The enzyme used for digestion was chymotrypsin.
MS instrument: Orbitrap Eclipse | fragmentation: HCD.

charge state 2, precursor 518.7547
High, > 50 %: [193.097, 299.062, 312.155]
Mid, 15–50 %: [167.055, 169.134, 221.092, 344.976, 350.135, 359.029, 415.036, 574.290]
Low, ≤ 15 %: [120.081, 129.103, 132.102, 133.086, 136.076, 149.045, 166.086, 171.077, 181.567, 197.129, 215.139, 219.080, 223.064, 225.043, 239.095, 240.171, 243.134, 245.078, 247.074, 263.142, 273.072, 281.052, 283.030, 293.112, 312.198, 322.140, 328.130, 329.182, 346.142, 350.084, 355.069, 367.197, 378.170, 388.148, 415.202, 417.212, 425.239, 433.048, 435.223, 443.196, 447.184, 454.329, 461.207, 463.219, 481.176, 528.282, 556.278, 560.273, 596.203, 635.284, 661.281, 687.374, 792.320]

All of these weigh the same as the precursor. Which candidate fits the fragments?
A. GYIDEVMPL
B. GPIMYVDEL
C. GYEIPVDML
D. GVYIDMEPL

GYEIPVDML, option C.

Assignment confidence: very high
Assignments: 132.102: y1, 136.076: immonium Y, 193.097: a2, 221.092: b2, 263.142: y2, 312.155: internal PVD, 322.140: a3, 346.142: internal VDM, 350.135: b3, 378.170: y3, 425.239: internal IPVD, 435.223: a4, 443.196: internal PVDM, 463.219: b4, 556.278: y5-H2O, 560.273: b5, 574.290: y5, 687.374: y6